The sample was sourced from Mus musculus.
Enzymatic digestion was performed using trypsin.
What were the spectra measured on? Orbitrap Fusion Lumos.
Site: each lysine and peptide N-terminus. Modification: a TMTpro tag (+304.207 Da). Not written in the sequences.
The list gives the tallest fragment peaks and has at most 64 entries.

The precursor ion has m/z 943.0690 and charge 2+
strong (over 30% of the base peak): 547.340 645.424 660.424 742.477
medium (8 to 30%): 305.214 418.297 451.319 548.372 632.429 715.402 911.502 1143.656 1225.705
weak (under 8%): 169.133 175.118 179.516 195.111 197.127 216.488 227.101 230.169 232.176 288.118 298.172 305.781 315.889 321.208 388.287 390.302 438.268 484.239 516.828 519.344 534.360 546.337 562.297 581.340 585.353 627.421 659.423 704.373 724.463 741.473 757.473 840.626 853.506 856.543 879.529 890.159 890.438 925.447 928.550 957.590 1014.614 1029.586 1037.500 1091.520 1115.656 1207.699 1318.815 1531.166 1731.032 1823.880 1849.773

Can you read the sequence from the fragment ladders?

The precursor appears at m/z 943.0690 with charge 2+; its neutral mass is 1884.123 Da.

y series, reading in from the C-terminus, initial value water plus a proton (19.018):
y1 451.319: +432.301 = K(+304.21)
y2 548.372: +97.053 = P
y3 645.424: +97.052 = P
y4 742.477: +97.053 = P
y(n) 1029.586: +287.109 = maybe T + W; order not shown
y(n) 1225.705: +196.119 = maybe P + V; order not shown
What remains between the final y ion and the whole peptide (MH+)? 659.43 = an open gap

b series | from N-terminus | start H+ (1.007):
b1 418.297: +417.290 = L/I with the terminal +304.21
b2 547.340: +129.043 = E
b3 660.424: +113.084 = L/I
b4 757.473: +97.049 = P
b5 856.543: +99.070 = V
b6 957.590: +101.047 = T
b7 1014.614: +57.024 = G
b8 1143.656: +129.042 = E

Answer: the peptide is LEIPVTGEPPPK, with calculated mass 1884.122 Da. These steps cannot tell L from I.

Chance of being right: 0.99
Fragment ions:
m/z 169.133: internal-PV-CO
m/z 195.111: internal-PP
m/z 197.127: internal-PV
m/z 227.101: internal-EP
m/z 288.118: internal-TGE
m/z 298.172: internal-PVT
m/z 305.214: whole tag
m/z 390.302: a1
m/z 418.297: b1
m/z 451.319: y1
m/z 484.239: internal-PVTGE
m/z 519.344: a2
m/z 547.340: b2
m/z 548.372: y2
m/z 632.429: a3
m/z 645.424: y3
m/z 660.424: b3
m/z 724.463: y4-H2O
m/z 742.477: y4
m/z 757.473: b4
m/z 853.506: y5-H2O
m/z 856.543: b5
m/z 957.590: b6
m/z 1014.614: b7
m/z 1029.586: y7
m/z 1115.656: a8
m/z 1143.656: b8
m/z 1207.699: y9-H2O
m/z 1225.705: y9